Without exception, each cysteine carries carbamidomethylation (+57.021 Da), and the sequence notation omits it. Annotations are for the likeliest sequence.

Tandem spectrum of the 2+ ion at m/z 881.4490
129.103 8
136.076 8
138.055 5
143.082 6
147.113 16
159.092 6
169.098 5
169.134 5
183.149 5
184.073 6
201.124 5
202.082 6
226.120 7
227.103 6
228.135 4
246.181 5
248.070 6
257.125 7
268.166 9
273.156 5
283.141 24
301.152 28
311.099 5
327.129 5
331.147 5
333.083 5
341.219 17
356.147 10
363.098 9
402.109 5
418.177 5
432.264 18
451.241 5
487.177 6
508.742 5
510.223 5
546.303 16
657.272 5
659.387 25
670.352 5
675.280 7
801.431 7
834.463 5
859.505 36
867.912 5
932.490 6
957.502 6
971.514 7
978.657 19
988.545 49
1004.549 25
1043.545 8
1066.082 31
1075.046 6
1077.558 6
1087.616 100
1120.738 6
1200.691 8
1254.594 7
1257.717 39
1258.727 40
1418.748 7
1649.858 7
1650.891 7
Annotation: 1087.616: y9 | 988.545: y8 | 1258.727: y11 M+1 | 1257.717: y11 | 859.505: y7 | 659.387: y5 | 432.264: y3 | 341.219: internal ILN | 546.303: y4 | 147.113: y1 | 363.098: internal SN(deam)C | 1200.691: y10 | 129.103: y1-H2O | 675.280: b7 | 971.514: y8-NH3 | 159.092: immonium W | 143.082: b2 | 201.124: internal SI | 246.181: y2 | 327.129: b4-H2O | 657.272: b7-H2O | 228.135: internal LN
Candidates:
1) AASN(deam)CGIVESILNWVK (0.99)
Elemental formula: C77H124N20O25S | Bond coverage: 11 of 15 | Protein: DNA topoisomerase 2-beta (TOP2B, Q02880) | Position in protein: 422-437 | Taxon: Homo sapiens | Order not shown by the fragments: S3-C5, S10-I11

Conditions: Sample: Homo sapiens. The sample was digested using trypsin. Which fragmentation method? HCD.